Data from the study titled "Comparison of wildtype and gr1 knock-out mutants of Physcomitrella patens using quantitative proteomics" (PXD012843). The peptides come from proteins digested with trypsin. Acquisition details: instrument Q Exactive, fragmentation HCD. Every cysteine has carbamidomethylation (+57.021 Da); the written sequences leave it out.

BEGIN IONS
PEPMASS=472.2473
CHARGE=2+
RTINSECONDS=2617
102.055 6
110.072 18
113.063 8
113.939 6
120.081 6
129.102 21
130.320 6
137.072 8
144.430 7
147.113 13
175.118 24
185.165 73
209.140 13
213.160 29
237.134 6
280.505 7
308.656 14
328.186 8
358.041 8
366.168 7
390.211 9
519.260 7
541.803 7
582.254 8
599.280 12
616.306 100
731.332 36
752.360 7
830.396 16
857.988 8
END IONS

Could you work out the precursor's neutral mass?
It comes to 942.480 Da, via (m/z − 1.00728) × 2.

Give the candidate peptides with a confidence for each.
IVDPETNR, 99%

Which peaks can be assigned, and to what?
102.055 E immonium, 175.118 y_1, 185.165 a_2, 213.160 b_2, 308.656 y_5^2, 328.186 b_3, 366.168 y_6^2, 390.211 y_3, 519.260 y_4, 599.280 y_5-NH3, 616.306 y_5, 731.332 y_6, 830.396 y_7

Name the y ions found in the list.
y1, y3, y4, y5, y6 and y7.

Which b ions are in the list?
b2 and b3.